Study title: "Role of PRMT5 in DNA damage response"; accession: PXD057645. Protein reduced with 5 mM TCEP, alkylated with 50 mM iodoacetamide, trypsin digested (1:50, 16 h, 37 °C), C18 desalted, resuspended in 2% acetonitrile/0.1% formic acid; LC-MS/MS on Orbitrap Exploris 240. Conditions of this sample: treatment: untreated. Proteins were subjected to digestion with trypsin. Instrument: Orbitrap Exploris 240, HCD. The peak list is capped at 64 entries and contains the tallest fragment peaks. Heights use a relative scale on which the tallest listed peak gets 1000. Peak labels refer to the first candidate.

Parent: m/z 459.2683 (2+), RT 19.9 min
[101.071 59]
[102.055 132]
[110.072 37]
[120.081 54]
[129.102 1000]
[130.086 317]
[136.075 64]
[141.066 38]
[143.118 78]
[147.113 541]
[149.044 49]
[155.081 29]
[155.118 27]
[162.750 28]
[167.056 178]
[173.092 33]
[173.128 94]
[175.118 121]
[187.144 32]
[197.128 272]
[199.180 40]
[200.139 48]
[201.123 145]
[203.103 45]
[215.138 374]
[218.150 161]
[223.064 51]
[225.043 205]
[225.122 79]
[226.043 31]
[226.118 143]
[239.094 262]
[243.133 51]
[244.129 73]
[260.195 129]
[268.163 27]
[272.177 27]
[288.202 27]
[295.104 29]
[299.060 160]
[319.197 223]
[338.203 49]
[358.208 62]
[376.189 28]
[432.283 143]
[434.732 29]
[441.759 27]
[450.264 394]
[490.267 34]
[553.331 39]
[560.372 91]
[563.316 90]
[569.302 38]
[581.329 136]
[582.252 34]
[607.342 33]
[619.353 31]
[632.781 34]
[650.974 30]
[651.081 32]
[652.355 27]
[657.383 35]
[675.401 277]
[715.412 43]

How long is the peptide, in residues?
Number of residues: 8.

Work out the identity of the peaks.
y1 = 147.11 | y2 = 218.15 | y3 = 319.20 | y4 = 432.28 | y5 = 560.37 | y6 = 675.40 | y6^2 = 338.20 | b2 = 243.13 | y1-18 = 129.10 | y1-17 = 130.09 | y2-18 = 200.14 | y2-17 = 201.12 | y5-17^2 = 272.18 | y6-18 = 657.38 | b2-18 = 225.12 | b5-18 = 581.33 | a1 = 102.06 | a2 = 215.14 | prec-18^2 = 450.26 | int(TA-18) = 155.08 | int(TA) = 173.09 | int(DK) = 244.13

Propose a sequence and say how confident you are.
ELDKITAK, very strong

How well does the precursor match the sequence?
The deviation from the calculated m/z of 459.2687 is -1.0 ppm.

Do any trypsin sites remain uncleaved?
Cleavage was missed after K4, for a total of 1.

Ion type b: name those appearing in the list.
b2.

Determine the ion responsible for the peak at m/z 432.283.
The identity of the m/z 432.283 peak is y4: the last 4 residues (ITAK), charge 1+.